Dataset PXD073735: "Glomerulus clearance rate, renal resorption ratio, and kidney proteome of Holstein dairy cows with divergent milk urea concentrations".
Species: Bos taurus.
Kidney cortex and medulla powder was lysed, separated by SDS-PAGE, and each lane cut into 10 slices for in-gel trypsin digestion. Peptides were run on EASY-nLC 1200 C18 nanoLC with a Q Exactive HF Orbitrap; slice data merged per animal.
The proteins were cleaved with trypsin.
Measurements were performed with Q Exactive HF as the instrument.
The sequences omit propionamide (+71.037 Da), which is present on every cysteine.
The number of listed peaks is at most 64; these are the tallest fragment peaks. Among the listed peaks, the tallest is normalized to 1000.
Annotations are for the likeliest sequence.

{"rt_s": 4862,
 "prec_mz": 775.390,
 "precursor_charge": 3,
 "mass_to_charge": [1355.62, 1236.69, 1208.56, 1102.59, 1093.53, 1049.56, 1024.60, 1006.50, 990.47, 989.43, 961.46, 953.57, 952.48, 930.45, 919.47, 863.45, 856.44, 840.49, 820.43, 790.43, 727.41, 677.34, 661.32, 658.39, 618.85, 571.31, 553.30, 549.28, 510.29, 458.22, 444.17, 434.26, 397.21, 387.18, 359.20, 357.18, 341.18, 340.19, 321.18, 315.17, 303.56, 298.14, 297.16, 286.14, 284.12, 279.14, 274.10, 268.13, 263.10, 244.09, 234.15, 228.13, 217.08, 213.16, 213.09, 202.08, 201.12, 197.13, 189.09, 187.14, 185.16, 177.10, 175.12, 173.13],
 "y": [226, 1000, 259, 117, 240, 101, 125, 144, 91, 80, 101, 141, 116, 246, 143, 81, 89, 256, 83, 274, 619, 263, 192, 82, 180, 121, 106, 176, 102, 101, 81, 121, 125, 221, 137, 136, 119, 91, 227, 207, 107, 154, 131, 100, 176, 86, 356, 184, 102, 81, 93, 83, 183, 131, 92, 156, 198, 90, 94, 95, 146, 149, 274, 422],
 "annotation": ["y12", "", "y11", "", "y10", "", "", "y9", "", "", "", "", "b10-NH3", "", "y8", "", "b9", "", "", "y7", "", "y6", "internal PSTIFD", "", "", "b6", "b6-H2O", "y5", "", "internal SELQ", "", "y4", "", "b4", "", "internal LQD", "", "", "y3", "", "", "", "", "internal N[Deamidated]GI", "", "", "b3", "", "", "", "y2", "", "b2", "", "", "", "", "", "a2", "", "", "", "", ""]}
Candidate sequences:
  TN[Deamidated]GIIAPSTIFDSSELQDLSSK [0.95]
Modifications: deamidation on N2
Molecular formula: C100H162N24O39
Matched intensity: 36%
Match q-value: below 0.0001
Protein match: Solute carrier family 22 (Organic cation/carnitine transporter), member 5 (SLC22A5, Q2KJE9)
Neutral mass: 2323.148 Da